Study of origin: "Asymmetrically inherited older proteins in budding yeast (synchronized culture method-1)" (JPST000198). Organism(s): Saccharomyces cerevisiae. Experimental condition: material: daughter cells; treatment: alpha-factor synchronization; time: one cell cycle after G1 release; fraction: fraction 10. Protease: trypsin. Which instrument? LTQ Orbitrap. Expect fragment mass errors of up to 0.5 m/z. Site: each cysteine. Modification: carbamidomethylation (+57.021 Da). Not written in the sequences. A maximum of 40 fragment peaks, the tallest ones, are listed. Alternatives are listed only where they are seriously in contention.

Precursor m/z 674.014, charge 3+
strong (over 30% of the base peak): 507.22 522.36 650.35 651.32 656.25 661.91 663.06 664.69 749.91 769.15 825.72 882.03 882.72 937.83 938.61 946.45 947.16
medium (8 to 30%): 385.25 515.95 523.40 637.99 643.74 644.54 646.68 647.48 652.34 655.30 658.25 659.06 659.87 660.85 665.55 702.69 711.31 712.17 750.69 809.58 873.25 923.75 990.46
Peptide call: KEILDEFDENHKHPIR (confident)
Formula: C89H138N26O28
Source protein: Tryptophan synthase (TRP5, P00931)
Location: 290-305
Precursor neutral mass: 2019.020 Da
Peak identities: y3+ = 385.25 | y4+ = 522.36 | y5+ = 650.35 | y8++ = 515.95 | y10++ = 646.68 | y12++ = 769.15 | y13++ = 825.72 | y14++ = 882.03 | y15++ = 946.45 | b8+ = 990.46 | b12++ = 749.91 | b15++ = 923.75 | y10-H2O++ = 637.99 | b13-H2O++ = 809.58 | y11++ or b6-NH3+ = 711.31 | y4+ isotope = 523.40